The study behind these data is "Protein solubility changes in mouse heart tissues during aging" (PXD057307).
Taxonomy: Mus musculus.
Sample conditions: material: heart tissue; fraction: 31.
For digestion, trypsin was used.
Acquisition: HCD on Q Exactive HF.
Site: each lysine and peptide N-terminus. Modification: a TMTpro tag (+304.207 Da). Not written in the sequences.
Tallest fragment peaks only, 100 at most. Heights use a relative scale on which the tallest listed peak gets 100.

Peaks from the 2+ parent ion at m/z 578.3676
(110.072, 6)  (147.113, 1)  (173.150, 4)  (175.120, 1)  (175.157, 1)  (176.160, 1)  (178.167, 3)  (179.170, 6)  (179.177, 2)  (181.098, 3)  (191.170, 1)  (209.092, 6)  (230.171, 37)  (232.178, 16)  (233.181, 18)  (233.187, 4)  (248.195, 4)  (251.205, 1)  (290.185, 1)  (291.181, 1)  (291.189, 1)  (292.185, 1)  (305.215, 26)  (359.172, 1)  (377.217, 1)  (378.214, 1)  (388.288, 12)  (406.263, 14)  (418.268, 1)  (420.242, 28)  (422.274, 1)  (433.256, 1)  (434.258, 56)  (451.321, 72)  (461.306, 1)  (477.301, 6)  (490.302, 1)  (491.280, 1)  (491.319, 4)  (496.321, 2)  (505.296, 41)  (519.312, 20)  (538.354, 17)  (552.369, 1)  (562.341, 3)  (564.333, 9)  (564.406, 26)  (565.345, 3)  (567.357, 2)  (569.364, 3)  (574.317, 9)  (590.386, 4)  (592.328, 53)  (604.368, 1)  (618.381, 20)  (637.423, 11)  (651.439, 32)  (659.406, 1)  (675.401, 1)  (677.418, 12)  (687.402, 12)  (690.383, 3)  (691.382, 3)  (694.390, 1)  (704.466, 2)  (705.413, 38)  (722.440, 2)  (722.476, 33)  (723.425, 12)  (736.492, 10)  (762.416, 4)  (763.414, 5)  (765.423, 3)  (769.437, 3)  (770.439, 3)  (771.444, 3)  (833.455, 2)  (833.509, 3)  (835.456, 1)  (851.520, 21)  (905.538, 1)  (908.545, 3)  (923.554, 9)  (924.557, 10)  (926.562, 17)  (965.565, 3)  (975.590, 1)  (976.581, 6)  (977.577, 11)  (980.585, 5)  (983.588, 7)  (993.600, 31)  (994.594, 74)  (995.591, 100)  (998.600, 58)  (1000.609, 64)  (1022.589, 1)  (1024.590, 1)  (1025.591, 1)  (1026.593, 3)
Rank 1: EIAILHR
Conf.: 30%
Also possible: EAIILHR (confidence 15%); other (confidence 55%)
Interpreted peaks (first sequence):
ion	m/z
immonium H	110.072
y(1)	175.120
whole tag	305.215
a(1)	406.263
b(1)	434.258
y(4)	538.354
prec-18(2+)	569.364
a(3)	590.386
b(3)	618.381
y(6)	722.476